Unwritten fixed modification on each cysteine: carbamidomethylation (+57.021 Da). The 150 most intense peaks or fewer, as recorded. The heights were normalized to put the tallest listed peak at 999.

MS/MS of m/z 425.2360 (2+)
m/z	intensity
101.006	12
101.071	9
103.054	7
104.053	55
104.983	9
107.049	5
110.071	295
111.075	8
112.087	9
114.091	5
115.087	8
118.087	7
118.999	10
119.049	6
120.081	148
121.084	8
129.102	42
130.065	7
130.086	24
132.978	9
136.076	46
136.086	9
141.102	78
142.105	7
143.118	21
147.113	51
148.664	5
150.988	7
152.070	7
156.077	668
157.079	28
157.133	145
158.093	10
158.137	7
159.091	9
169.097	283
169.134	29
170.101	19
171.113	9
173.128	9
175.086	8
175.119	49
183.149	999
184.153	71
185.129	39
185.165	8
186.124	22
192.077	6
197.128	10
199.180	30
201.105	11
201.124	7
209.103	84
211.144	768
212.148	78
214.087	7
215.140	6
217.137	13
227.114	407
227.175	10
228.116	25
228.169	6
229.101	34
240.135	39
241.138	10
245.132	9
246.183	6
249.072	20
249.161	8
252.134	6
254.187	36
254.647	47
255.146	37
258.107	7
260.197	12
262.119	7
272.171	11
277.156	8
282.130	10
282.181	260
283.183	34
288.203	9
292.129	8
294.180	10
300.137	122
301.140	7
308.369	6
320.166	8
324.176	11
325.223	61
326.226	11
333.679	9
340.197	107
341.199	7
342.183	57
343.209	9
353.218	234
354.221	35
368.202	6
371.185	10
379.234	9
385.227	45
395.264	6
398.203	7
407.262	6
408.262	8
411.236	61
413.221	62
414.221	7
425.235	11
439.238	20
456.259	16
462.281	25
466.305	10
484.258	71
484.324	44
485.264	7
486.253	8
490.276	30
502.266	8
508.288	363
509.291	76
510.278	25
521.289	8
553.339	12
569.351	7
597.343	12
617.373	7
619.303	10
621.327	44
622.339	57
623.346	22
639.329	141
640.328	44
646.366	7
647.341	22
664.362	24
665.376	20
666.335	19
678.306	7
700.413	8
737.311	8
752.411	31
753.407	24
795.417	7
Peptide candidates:
#1 PLMPAIAH (0.99)
Elemental formula: C39H64N10O9S
Error: -0.5 ppm
Matched intensity: 78%
Cleavages seen: 7 of 7
Protein: Glycogen debranching enzyme (AGL, P35573)
Location: 611-618
Species: Homo sapiens
Measured neutral mass: 848.457 Da
Residues whose order the peaks leave open: none
Annotation: imm M (104.053), imm H (110.071), imm H M+1 (111.075), int(PA-CO) (141.102), int(PA-CO) M+1 (142.105), y1 (156.077), y1 M+1 (157.079), int(AI-CO) (157.133), int(AI-CO) M+1 (158.137), int(PA) (169.097), int(PA) M+1 (170.101), a2 (183.149), a2 M+1 (184.153), int(AI) (185.129), int(MP-CO) (201.105), y2-H2O (209.103), b2 (211.144), b2 M+1 (212.148), int(LM-CO) (217.137), y2 (227.114), y2 M+1 (228.116), int(MP) (229.101), int(LM) (245.132), y5(2+) (254.647), int(PAI) (282.181), int(PAI) M+1 (283.183), int(MPA) (300.137), int(MPA) M+1 (301.140), y6(2+) (320.166), b3-H2O (324.176), y3 (340.197), y3 M+1 (341.199), b3 (342.183), int(PAIA) (353.218), int(PAIA) M+1 (354.221), y4 (411.236), int(LMPA) (413.221), int(LMPA) M+1 (414.221), precursor(2+) (425.235), b4 (439.238), y5 (508.288), y5 M+1 (509.291), b5 (510.278), y6 (639.329), y6 M+1 (640.328), y7 (752.411)

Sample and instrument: Source species: Homo sapiens. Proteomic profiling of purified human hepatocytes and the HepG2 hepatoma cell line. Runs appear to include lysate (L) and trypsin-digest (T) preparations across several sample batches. Recorded for this sample: method: Q Exactive, LC-MS/MS. Method used for fragmentation: HCD.